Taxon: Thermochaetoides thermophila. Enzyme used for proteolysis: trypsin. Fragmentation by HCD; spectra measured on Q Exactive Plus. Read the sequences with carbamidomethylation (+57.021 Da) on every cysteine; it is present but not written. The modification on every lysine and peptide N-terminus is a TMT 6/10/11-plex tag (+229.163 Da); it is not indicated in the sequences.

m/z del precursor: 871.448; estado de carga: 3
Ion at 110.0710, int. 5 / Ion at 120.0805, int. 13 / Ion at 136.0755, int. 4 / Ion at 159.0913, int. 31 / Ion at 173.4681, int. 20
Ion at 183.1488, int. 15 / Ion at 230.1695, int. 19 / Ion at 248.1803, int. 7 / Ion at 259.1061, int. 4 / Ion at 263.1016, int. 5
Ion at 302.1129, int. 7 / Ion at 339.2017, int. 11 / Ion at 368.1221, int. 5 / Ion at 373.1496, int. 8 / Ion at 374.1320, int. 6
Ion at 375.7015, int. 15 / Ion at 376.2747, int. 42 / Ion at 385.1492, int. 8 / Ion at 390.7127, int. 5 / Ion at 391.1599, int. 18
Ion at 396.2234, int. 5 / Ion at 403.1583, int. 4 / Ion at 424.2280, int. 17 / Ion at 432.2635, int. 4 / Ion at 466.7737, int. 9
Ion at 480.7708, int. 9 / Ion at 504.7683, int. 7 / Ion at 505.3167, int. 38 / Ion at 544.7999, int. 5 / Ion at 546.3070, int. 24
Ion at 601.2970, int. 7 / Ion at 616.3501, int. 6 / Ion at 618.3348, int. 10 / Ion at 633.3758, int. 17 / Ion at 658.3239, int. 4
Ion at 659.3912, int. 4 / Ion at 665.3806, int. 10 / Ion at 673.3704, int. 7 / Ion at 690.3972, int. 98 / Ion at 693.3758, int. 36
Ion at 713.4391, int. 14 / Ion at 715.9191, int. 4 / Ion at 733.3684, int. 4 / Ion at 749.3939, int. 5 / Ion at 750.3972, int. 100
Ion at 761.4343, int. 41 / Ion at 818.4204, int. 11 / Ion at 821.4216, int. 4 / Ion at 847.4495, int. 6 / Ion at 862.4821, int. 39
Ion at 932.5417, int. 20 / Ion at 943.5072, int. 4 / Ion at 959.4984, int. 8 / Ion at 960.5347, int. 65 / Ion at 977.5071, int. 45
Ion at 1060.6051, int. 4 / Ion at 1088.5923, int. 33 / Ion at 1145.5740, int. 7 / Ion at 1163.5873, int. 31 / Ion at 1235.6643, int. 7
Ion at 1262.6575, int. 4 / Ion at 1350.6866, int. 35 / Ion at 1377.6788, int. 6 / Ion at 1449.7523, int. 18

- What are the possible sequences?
  1. TTNFGPIQFDVWDTAGQEK | 99%

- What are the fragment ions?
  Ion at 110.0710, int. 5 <?> / Ion at 120.0805, int. 13 <F immonium> / Ion at 136.0755, int. 4 <?> / Ion at 159.0913, int. 31 <W immonium> / Ion at 173.4681, int. 20 <?>
Ion at 183.1488, int. 15 <?> / Ion at 230.1695, int. 19 <whole tag> / Ion at 248.1803, int. 7 <?> / Ion at 259.1061, int. 4 <?> / Ion at 263.1016, int. 5 <int(FD)>
Ion at 302.1129, int. 7 <int(WD)> / Ion at 339.2017, int. 11 <int(PIQ)> / Ion at 368.1221, int. 5 <?> / Ion at 373.1496, int. 8 <?> / Ion at 374.1320, int. 6 <?>
Ion at 375.7015, int. 15 <?> / Ion at 376.2747, int. 42 <y1> / Ion at 385.1492, int. 8 <int(WDT-H2O)> / Ion at 390.7127, int. 5 <?> / Ion at 391.1599, int. 18 <int(QFD)>
Ion at 396.2234, int. 5 <int(GPIQ)> / Ion at 403.1583, int. 4 <int(WDT)> / Ion at 424.2280, int. 17 <?> / Ion at 432.2635, int. 4 <b2> / Ion at 466.7737, int. 9 <?>
Ion at 480.7708, int. 9 <?> / Ion at 504.7683, int. 7 <?> / Ion at 505.3167, int. 38 <y2> / Ion at 544.7999, int. 5 <?> / Ion at 546.3070, int. 24 <b3>
Ion at 601.2970, int. 7 <int(PIQFD)> / Ion at 616.3501, int. 6 <y3-NH3> / Ion at 618.3348, int. 10 <?> / Ion at 633.3758, int. 17 <y3> / Ion at 658.3239, int. 4 <?>
Ion at 659.3912, int. 4 <?> / Ion at 665.3806, int. 10 <a4> / Ion at 673.3704, int. 7 <y4-NH3> / Ion at 690.3972, int. 98 <y4> / Ion at 693.3758, int. 36 <b4>
Ion at 713.4391, int. 14 <?> / Ion at 715.9191, int. 4 <?> / Ion at 733.3684, int. 4 <b5-NH3> / Ion at 749.3939, int. 5 <?> / Ion at 750.3972, int. 100 <b5>
Ion at 761.4343, int. 41 <y5> / Ion at 818.4204, int. 11 <?> / Ion at 821.4216, int. 4 <?> / Ion at 847.4495, int. 6 <b6> / Ion at 862.4821, int. 39 <y6>
Ion at 932.5417, int. 20 <a7> / Ion at 943.5072, int. 4 <b7-NH3> / Ion at 959.4984, int. 8 <y7-H2O> / Ion at 960.5347, int. 65 <b7> / Ion at 977.5071, int. 45 <y7>
Ion at 1060.6051, int. 4 <?> / Ion at 1088.5923, int. 33 <b8> / Ion at 1145.5740, int. 7 <y8-H2O> / Ion at 1163.5873, int. 31 <y8> / Ion at 1235.6643, int. 7 <b9>
Ion at 1262.6575, int. 4 <y9> / Ion at 1350.6866, int. 35 <b10> / Ion at 1377.6788, int. 6 <y10> / Ion at 1449.7523, int. 18 <b11>